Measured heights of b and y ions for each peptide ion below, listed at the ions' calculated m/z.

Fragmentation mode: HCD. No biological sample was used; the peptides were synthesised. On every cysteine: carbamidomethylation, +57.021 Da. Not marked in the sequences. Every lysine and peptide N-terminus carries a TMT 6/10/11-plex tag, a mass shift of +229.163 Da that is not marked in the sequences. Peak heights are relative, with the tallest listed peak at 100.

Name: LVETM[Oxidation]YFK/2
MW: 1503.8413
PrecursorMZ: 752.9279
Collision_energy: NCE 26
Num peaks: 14
343.254 100 b1
376.276 54 y1
442.323 72 b2
523.344 38 y2
571.365 68 b3
672.413 28 b4
686.407 36 y3
819.448 15 b5
833.443 10 y4
934.491 30 y5
982.512 14 b6
1063.533 37 y6
1129.580 18 b7
1162.602 44 y7

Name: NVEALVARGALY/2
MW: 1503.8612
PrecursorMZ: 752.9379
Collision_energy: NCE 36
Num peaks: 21
182.081 8 y1
295.165 10 y2
344.213 62 b1
443.282 26 b2
541.830 26 b8²⁺
570.340 8 b9²⁺
572.324 44 b3
579.325 8 y5
605.859 21 b10²⁺
643.361 62 b4
650.362 13 y6
662.401 26 b11²⁺
749.430 15 y7
756.445 100 b5
855.514 51 b6
862.515 18 y8
926.551 23 b7
933.552 54 y9
1062.594 46 y10
1139.673 3 b9
1161.663 38 y11

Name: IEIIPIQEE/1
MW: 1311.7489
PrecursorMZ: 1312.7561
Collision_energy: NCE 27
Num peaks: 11
343.254 3 b1
405.162 1 y3
472.297 7 b2
585.381 26 b3
615.298 12 y5
698.465 100 b4
728.383 4 y6
795.518 3 b5
908.602 12 b6
1036.660 9 b7
1165.703 10 b8

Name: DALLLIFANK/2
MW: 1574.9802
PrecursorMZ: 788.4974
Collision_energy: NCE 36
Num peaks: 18
345.197 34 b1
376.276 26 y1
416.234 48 b2
490.319 31 y2
529.318 82 b3
561.356 41 y3
642.402 100 b4
708.424 82 y4
755.486 99 b5
821.508 55 y5
868.570 54 b6
934.592 44 y6
1015.639 18 b7
1047.676 27 y7
1086.676 10 b8
1160.760 11 y8
1200.719 3 b9
1231.798 9 y9

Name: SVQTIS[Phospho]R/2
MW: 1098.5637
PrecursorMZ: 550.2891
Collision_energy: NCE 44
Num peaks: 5
175.119 96 y1
317.202 54 b1
416.271 71 b2
544.329 100 b3
645.377 58 b4

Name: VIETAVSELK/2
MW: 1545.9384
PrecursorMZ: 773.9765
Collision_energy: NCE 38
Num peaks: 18
329.239 100 b1
376.276 56 y1
442.323 38 b2
489.360 37 y2
571.365 40 b3
618.402 13 y3
672.413 25 b4
705.434 45 y4
743.450 35 b5
804.503 19 y5
842.518 22 b6
875.540 15 y6
929.551 10 b7
976.588 19 y7
1058.593 11 b8
1105.630 16 y8
1171.677 5 b9
1218.714 18 y9

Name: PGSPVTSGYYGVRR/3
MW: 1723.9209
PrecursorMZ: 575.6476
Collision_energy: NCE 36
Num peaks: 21
175.119 100 y1
325.690 6 y5²⁺
331.220 7 y2
407.222 6 y6²⁺
471.276 65 b3
479.249 10 y8²⁺
487.310 9 y4
529.773 9 y9²⁺
579.307 5 y10²⁺
627.833 19 y11²⁺
667.398 40 b5
671.349 6 y12²⁺
699.860 44 y13²⁺
768.445 14 b6
775.912 41 b13²⁺
870.458 7 y7
912.499 25 b8
957.490 12 y8
1058.538 6 y9
1075.562 8 b9
1238.625 7 b10

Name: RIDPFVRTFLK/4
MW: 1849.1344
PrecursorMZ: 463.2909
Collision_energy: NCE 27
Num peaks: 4
307.695 100 b3²⁺
376.276 2 y1
489.360 1 y2
618.887 71 y8²⁺

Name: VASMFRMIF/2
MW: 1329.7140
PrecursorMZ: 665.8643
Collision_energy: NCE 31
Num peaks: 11
279.170 11 y2
329.239 77 b1
400.276 21 b2
461.263 81 b6²⁺
487.308 17 b3
526.783 35 b7²⁺
583.325 100 b8²⁺
618.348 55 b4
765.417 11 b5
931.453 18 y7
1002.490 67 y8